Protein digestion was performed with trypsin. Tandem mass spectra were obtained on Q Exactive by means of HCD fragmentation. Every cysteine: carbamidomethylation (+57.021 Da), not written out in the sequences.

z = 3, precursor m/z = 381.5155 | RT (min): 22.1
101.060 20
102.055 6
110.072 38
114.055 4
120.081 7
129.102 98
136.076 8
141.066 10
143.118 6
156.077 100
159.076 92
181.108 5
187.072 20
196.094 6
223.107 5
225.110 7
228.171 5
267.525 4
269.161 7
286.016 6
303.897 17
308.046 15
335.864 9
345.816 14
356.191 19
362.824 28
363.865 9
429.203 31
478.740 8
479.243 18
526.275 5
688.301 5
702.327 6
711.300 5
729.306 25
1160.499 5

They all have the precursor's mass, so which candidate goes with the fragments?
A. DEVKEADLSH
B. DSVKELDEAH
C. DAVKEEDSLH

(C)
Tally of matched b and y ions: 2 for A, 1 for B and 7 for C.

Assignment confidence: almost certain, 99%
Ion assignments: 102.055 (Imm-E), 110.072 (Imm-H), 156.077 (y1), 159.076 (a2), 187.072 (b2), 228.171 (int VK), 269.161 (y2), 356.191 (y3), 429.203 (y7²⁺), 478.740 (y8²⁺), 711.300 (y6-H2O), 729.306 (y6)